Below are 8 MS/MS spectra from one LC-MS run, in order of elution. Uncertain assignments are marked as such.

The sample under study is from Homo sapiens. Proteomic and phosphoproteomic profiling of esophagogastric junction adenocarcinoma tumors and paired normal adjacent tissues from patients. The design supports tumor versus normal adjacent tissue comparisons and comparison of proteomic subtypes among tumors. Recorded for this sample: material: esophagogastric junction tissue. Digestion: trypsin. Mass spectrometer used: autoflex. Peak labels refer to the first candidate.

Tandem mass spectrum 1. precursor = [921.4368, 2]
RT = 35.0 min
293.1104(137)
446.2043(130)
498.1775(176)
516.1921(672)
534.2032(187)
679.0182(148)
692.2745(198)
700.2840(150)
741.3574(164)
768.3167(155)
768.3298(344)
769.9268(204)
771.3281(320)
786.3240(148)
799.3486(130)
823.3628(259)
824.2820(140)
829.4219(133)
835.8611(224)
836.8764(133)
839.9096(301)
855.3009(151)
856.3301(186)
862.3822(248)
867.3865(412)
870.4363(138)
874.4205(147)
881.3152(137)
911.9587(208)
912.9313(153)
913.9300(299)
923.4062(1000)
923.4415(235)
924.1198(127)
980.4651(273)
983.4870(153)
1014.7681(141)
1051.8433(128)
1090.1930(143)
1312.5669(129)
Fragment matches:
768.3298	y6
867.3865	y7 +V
980.4651	y8 +I
862.3822	b8
912.9313	precursor-NH3++
First choice: VAYEQDGVIVSNDNYR
P(correct): 60%
Other possibilities: anything else [40%]

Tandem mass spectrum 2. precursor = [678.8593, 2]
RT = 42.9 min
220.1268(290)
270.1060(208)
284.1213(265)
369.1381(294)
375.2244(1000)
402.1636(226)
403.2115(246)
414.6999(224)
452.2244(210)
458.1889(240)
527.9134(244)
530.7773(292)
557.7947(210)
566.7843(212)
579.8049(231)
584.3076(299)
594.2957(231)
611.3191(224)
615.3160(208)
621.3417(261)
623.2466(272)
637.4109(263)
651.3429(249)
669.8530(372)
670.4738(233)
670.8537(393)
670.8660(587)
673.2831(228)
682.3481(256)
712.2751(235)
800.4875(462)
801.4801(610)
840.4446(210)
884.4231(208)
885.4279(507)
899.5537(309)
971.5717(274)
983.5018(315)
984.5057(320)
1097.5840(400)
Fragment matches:
637.4109	y5
800.4875	y6 +Y
899.5537	y7 +V
458.1889	b4
369.1381	b3-H2O
669.8530	precursor-H2O++
First choice: EEQAVYHLLVR
P(correct): 90%

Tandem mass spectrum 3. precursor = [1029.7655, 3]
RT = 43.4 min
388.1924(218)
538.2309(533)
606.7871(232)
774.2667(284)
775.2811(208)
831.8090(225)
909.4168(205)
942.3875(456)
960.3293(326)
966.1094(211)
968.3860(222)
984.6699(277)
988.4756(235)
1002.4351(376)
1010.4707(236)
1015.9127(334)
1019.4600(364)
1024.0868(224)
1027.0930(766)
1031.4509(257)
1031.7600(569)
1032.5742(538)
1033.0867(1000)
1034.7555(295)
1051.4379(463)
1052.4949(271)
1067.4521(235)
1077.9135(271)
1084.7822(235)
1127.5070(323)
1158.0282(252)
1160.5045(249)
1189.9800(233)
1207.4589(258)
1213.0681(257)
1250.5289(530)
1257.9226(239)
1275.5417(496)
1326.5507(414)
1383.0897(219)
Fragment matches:
606.7871	y10++
1250.5289	y22++
774.2667	b7
960.3293	b9 +GE
1024.0868	precursor-NH3+++
First choice: AEEEEGEGEGEEKEEDVC[+57.0215]FTEALEQSK
P(correct): 60%
Other possibilities: anything else [40%]

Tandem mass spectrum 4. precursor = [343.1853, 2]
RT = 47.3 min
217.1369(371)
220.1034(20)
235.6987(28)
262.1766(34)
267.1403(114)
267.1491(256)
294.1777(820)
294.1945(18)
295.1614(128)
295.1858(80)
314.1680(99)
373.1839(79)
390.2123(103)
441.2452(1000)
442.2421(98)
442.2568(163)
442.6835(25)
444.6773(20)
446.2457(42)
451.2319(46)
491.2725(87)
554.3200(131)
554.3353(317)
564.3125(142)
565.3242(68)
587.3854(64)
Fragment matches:
554.3353	y6
First choice: MPPVGGK
P(correct): 60%
Other possibilities: anything else [40%]

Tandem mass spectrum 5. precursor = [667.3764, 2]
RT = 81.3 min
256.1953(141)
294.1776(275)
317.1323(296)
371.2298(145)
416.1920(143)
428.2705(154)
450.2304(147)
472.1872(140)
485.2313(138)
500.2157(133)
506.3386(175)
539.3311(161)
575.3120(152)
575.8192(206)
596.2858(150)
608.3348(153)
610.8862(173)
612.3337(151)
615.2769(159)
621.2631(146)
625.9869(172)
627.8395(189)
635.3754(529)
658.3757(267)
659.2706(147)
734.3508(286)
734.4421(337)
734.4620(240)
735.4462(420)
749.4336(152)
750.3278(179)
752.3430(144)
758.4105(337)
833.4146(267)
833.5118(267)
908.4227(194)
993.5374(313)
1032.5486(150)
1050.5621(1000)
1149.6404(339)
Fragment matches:
294.1776	y2 +FK
506.3386	y4 +LV
635.3754	y5 +E
734.4421	y6 +V
833.5118	y7 +V
993.5374	y8 +C[+57.0215]
1050.5621	y9 +G
1149.6404	y10 +V
575.3120	y10++
1032.5486	y9-H2O
658.3757	precursor-H2O++
416.1920	int VGC[+57.0215]V
575.8192	y10++ 13C
First choice: LAVGC[+57.0215]VVELVFK
P(correct): 99%

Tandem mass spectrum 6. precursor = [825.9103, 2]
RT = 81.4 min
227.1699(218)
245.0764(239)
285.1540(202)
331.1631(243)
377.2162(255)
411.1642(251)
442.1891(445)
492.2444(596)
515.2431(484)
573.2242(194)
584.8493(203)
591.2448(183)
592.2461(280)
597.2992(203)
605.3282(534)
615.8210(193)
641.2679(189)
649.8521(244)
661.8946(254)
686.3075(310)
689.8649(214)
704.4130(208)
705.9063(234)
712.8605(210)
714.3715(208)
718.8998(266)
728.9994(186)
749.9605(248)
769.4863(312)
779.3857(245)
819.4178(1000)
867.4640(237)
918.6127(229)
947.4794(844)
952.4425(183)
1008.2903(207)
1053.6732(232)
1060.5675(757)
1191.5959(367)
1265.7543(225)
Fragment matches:
377.2162	y3 +VMK
492.2444	y4 +D
605.3282	y5 +I
704.4130	y6 +V
819.4178	y7 +D
947.4794	y8 +Q
1060.5675	y9 +L
1191.5959	y10 +M
331.1631	b4
591.2448	b6 +EM
442.1891	b5-H2O
573.2242	b6-H2O
686.3075	b7-H2O
First choice: GSSVEMLQDVIDVMK
P(correct): 99%

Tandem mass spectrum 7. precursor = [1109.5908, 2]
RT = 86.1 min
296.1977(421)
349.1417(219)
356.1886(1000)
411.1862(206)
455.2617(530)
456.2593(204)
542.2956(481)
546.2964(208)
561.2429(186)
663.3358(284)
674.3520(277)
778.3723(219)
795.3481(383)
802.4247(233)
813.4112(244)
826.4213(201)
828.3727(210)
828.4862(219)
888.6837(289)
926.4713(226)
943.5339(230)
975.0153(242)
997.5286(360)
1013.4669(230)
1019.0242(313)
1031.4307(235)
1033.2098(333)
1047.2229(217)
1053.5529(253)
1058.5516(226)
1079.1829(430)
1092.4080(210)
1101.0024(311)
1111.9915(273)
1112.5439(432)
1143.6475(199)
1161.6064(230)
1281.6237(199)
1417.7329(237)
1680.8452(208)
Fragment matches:
546.2964	y4
674.3520	y5 +Q
802.4247	y6 +Q
356.1886	b3 +NIQ
455.2617	b4 +V
542.2956	b5 +S
First choice: NIQVSPEIFQFLQQVNWK
P(correct): 90%

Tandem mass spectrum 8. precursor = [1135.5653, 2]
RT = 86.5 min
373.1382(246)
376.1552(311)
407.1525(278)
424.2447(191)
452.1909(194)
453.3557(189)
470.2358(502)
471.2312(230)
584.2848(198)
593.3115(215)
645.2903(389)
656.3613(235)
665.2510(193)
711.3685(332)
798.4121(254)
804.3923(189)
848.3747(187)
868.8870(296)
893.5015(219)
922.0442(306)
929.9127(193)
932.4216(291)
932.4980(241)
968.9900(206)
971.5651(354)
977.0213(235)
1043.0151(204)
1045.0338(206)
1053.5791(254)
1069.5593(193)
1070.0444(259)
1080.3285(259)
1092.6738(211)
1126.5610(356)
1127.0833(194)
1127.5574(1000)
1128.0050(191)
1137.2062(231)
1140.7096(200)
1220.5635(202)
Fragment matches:
470.2358	y4
711.3685	y6 +LQ
932.4980	y17++
407.1525	b4
848.3747	b8
1126.5610	precursor-H2O++
First choice: ADGYVDNLAEAVDLLLQHADK
P(correct): 60%
Other possibilities: anything else [40%]